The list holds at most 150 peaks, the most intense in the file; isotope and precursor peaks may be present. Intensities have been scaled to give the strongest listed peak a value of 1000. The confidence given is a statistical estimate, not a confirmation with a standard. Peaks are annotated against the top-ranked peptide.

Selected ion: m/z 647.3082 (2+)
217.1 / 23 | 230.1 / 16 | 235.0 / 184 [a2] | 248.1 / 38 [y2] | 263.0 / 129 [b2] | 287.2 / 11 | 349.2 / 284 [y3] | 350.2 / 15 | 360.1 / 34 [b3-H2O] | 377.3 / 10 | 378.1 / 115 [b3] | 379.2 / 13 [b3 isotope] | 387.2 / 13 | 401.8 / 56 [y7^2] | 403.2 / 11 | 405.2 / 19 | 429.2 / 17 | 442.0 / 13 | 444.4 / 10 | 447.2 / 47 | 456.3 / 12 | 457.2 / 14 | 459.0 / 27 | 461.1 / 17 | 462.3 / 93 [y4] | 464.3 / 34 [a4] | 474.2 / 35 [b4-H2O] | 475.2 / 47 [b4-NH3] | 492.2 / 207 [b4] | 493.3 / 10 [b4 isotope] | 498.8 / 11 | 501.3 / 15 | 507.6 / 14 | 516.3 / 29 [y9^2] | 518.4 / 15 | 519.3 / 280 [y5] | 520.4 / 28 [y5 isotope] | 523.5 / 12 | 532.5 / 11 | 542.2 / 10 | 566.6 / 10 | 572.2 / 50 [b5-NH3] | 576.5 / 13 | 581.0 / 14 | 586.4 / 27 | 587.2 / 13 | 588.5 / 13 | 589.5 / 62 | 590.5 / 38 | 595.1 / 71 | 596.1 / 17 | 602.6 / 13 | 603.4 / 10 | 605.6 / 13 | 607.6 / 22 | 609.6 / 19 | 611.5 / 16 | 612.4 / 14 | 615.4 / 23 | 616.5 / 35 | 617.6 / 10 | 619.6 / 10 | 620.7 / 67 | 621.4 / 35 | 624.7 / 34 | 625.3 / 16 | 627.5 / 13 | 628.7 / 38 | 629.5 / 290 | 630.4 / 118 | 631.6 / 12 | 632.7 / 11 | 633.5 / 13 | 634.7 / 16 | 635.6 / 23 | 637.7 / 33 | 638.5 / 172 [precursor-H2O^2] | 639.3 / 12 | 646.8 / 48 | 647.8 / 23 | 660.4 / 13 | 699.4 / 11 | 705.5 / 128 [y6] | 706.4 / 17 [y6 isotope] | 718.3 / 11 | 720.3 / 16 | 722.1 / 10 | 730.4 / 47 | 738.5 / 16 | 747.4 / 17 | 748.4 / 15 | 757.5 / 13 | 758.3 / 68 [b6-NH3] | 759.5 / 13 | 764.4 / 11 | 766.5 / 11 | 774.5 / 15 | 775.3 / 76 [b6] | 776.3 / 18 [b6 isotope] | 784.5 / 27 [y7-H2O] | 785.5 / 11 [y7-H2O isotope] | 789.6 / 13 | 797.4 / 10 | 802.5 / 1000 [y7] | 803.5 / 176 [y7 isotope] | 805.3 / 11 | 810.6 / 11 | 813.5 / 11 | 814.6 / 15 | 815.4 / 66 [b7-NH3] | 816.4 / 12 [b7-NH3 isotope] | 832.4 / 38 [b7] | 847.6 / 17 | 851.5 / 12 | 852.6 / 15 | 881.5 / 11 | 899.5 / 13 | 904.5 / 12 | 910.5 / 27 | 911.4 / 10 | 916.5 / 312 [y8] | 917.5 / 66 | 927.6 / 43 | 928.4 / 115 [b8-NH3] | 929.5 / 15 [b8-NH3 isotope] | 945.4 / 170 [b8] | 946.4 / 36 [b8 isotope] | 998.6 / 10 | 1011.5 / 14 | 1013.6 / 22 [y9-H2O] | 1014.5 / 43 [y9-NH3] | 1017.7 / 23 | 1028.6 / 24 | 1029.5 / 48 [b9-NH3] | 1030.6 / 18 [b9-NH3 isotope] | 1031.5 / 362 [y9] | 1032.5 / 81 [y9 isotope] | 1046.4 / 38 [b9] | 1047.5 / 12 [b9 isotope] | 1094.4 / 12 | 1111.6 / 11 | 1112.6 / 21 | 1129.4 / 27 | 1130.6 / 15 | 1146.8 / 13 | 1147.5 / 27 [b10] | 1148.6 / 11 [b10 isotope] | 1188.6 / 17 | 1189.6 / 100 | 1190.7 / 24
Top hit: DFDNPWGLTTK - almost certain
Explained intensity: 66%
Precursor neutral mass: 1292.602 Da
Residues whose order the peaks leave open: D1-F2

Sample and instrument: Cleaved with trypsin. Fragmentation: CID; instrument: LTQ Orbitrap Velos. Fragment m/z values are accurate only to about 0.5.